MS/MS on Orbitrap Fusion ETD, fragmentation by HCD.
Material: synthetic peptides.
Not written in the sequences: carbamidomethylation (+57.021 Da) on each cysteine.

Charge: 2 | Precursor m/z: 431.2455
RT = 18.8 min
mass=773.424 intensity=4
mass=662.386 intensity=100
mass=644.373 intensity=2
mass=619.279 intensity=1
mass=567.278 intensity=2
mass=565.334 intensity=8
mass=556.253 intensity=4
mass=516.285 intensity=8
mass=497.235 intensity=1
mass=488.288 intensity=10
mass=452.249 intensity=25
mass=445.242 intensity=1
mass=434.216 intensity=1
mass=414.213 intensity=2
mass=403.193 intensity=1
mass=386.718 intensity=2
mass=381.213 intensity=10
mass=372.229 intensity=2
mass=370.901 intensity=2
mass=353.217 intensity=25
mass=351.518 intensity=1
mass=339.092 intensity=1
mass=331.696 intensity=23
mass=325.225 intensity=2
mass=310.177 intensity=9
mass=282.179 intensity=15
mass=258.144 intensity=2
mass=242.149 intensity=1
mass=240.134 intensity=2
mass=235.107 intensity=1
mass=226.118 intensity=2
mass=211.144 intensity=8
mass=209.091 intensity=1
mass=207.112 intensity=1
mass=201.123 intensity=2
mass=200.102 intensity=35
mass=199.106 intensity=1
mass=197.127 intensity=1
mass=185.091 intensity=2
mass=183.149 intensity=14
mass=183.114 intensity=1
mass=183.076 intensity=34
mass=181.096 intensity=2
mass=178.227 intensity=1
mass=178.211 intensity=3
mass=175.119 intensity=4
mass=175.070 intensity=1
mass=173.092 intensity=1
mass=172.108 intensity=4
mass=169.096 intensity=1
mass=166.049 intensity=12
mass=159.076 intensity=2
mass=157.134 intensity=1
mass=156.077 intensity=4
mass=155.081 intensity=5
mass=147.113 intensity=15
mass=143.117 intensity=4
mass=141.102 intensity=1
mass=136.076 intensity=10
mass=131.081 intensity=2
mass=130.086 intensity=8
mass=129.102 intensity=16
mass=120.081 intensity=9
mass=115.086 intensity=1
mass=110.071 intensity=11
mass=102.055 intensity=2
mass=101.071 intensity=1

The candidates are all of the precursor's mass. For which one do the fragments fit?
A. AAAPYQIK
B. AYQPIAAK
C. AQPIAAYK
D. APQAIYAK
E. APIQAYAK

Option C, AQPIAAYK. The b and y ions that match come to 1 for A, 2 for B, 8 for C, 4 for D and 5 for E.

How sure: 99%
Annotated peaks:
  101.071 imm Q
  129.102 y1-H2O+
  130.086 y1-NH3+
  136.076 imm Y
  147.113 y1+
  172.108 a2+
  183.076 b2-NH3+
  183.149 PI-CO internal
  200.102 b2+
  207.112 AY-CO internal
  211.144 PI internal
  226.118 QP internal
  235.107 AY internal
  282.179 PIA internal
  310.177 y2+
  331.696 y6++
  353.217 PIAA internal
  381.213 y3+
  452.249 y4+
  516.285 PIAAY internal
  565.334 y5+
  662.386 y6+
  773.424 y7-NH3+